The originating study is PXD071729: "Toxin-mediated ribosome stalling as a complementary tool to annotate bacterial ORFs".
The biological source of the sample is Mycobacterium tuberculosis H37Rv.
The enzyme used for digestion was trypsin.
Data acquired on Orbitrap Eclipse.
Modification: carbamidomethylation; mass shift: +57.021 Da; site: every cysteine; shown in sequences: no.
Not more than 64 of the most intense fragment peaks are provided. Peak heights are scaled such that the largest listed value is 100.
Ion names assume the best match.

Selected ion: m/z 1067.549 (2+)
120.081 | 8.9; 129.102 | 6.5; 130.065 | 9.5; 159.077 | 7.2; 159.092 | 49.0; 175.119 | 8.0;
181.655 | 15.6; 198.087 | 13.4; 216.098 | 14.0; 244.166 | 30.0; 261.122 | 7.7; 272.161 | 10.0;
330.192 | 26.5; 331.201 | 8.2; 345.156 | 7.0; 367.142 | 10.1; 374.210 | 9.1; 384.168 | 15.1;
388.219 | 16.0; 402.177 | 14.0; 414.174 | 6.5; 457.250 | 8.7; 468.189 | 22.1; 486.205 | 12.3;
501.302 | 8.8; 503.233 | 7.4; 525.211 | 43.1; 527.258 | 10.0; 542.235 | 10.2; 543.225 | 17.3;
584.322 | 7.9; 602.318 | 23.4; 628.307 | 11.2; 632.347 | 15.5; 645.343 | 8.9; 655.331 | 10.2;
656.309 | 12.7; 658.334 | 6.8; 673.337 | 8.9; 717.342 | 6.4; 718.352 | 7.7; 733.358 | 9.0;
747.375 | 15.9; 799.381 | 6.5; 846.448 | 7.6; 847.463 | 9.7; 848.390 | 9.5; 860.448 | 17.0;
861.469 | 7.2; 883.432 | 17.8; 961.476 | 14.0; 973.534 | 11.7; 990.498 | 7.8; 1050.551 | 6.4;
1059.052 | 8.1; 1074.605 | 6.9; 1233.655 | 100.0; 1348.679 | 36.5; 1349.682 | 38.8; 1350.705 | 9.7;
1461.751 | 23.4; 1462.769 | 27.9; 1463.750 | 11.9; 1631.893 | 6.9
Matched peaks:
244.17: y2
331.20: y3
388.22: y4
501.30: y5
632.35: y6
747.38: y7
860.45: y8
973.53: y9
1233.66: y11
1348.68: y12
1461.75: y13
1631.89: y15
216.10: b2
402.18: b3
503.23: b4
673.34: b6
129.10: y1-18
198.09: b2-18
384.17: b3-18
486.21: b4-17
542.24: b5-18
543.23: b5-17
655.33: b6-18
656.31: b6-17
883.43: b8-18
1059.05: prec-17^2
159.08: internal TG
261.12: internal PY
272.16: internal TGI
345.16: internal WTG
374.21: internal PYL
602.32: internal PYLLD
733.36: internal PYLLDM
159.09: Imm-W
1349.68: y12+i
Possible identities:
#1 QSWTGILDPYLLDMIGSPK: confident
Modifications: none; Formula: C98H152N22O29S; Calculated monoisotopic mass: 2133.0816 Da; Matched intensity: 64%; Protein's organism: Mycobacterium tuberculosis; Precursor neutral mass: 2133.083 Da; Stretches of unproven order: Q1-S2, G5-I6, P9-Y10, P18-K19